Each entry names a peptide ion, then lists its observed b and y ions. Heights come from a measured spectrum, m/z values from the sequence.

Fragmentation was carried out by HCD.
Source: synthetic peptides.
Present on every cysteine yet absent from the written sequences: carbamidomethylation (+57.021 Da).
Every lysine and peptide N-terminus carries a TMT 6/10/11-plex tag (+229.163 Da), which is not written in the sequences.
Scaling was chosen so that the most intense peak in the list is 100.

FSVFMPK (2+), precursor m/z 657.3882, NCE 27
376.276 = 10 <y1>; 377.239 = 46 <b1>; 464.271 = 25 <b2>; 473.328 = 100 <y2>; 563.339 = 40 <b3>; 604.369 = 22 <y3>; 710.407 = 19 <b4>; 751.437 = 22 <y4>; 841.448 = 22 <b5>; 850.506 = 5 <y5>
937.538 = 14 <y6>

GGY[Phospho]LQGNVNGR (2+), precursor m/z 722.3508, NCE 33
175.119 = 87 <y1>; 232.140 = 56 <y2>; 287.192 = 66 <b1>; 344.213 = 20 <b2>; 346.183 = 79 <y3>; 445.252 = 37 <y4>; 559.295 = 30 <y5>; 587.243 = 57 <b3>; 616.316 = 86 <y6>; 700.327 = 81 <b4>
744.375 = 36 <y7>; 828.385 = 100 <b5>; 857.459 = 27 <y8>; 885.407 = 29 <b6>; 999.450 = 77 <b7>; 1098.518 = 48 <b8>; 1157.510 = 26 <y10>; 1212.561 = 25 <b9>

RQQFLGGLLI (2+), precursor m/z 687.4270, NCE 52
132.102 = 38 <y1>; 245.186 = 27 <y2>; 358.270 = 4 <y3>; 386.271 = 100 <b1>; 451.774 = 46 <b5++>; 472.313 = 8 <y5>; 480.285 = 85 <b6++>; 508.796 = 23 <b7++>; 514.330 = 100 <b2>; 642.388 = 35 <b3>
789.457 = 23 <b4>; 902.541 = 4 <b5>; 959.562 = 19 <b6>; 988.583 = 38 <y9>; 1016.584 = 19 <b7>

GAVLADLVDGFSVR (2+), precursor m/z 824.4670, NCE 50
175.119 = 64 <y1>; 274.187 = 13 <y2>; 287.192 = 63 <b1>; 358.229 = 100 <b2>; 361.219 = 6 <y3>; 457.297 = 67 <b3>; 508.288 = 2 <y4>; 565.309 = 53 <y5>; 570.381 = 29 <b4>; 641.418 = 10 <b5>
680.336 = 2 <y6>; 756.445 = 56 <b6>; 869.529 = 4 <b7>; 892.489 = 5 <y8>

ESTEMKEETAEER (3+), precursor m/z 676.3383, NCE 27
175.119 = 1 <y1>; 304.162 = 1 <y2>; 359.213 = 1 <b1>; 446.245 = 1 <b2>; 547.292 = 1 <b3>; 582.820 = 1 <b6++>; 605.289 = 1 <y5>; 610.820 = 1 <y8++>; 647.342 = 1 <b7++>; 676.335 = 100 <b4>
711.863 = 1 <b8++>; 734.332 = 1 <y6>; 740.861 = 1 <y10++>; 762.387 = 1 <b9++>; 791.385 = 1 <y11++>; 797.905 = 1 <b10++>; 834.901 = 1 <y12++>; 862.427 = 2 <b11++>; 926.948 = 1 <b12++>

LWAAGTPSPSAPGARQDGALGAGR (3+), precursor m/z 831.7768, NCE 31
175.119 = 8 <y1>; 343.254 = 58 <b1>; 529.334 = 33 <b2>; 600.371 = 25 <b3>; 601.342 = 67 <y7>; 613.323 = 8 <y13++>; 671.408 = 17 <b4>; 728.429 = 17 <b5>; 825.452 = 17 <b15++>; 829.477 = 42 <b6>
832.927 = 50 <y18++>; 883.451 = 8 <y19++>; 911.961 = 42 <y20++>; 946.994 = 67 <b17++>; 947.480 = 100 <y21++>; 982.998 = 67 <y22++>; 1013.562 = 17 <b8>; 1067.566 = 8 <b20++>; 1076.038 = 92 <y23++>; 1160.106 = 17 <b23++>
1268.684 = 8 <b11>

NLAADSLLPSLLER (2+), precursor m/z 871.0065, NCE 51
175.119 = 51 <y1>; 304.162 = 7 <y2>; 344.213 = 100 <b1>; 417.246 = 4 <y3>; 457.297 = 41 <b2>; 528.334 = 34 <b3>; 530.330 = 4 <y4>; 599.371 = 13 <b4>; 617.362 = 2 <y5>; 714.398 = 56 <b5>
801.430 = 23 <b6>; 827.499 = 2 <y7>; 914.514 = 5 <b7>; 1027.615 = 5 <y9>